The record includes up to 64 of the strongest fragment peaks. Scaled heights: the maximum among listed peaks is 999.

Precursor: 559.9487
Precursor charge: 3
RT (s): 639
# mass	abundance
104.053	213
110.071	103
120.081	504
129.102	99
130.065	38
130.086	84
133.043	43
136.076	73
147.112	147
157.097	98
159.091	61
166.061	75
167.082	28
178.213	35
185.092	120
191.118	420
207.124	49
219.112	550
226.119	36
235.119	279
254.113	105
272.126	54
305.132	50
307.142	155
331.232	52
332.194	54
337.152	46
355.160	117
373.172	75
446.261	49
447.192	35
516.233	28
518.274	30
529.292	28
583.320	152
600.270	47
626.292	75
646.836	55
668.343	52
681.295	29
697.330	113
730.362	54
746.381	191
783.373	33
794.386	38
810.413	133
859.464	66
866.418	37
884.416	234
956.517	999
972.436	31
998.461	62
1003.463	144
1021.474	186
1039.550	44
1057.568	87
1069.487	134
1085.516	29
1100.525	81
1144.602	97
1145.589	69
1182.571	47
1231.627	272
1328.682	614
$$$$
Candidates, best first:
1. FAMPSSTPLYHDAIK	0.99
Modifications: none
Elemental formula: C77H116N18O22S
Precursor mass error: +0.6 ppm
Bond coverage: 12 of 14
Peak identities:
104.05	imm. M
110.07	imm. H
120.08	imm. F
129.10	y(1)-H2O
130.09	y(1)-NH3
136.08	imm. Y
147.11	y(1)
157.10	internal PS-CO
167.08	internal PS-H2O
185.09	internal PS
191.12	a(2)
219.11	b(2)
254.11	internal PSS-H2O
272.13	internal PSS
331.23	y(3)
373.17	internal PSST
446.26	y(4)
516.23	b(5)-H2O
529.29	y(9)++
583.32	y(5)
626.29	internal PLYHD
697.33	internal PLYHDA
730.36	y(13)++
746.38	y(6)
859.46	y(7)
956.52	y(8)
1039.55	y(9)-H2O
1057.57	y(9)
1144.60	y(10)
1231.63	y(11)
1328.68	y(12)

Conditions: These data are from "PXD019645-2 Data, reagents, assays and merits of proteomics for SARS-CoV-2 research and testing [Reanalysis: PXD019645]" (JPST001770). Peptides were generated by digestion with trypsin. Mass spectrometer: Orbitrap Fusion Lumos.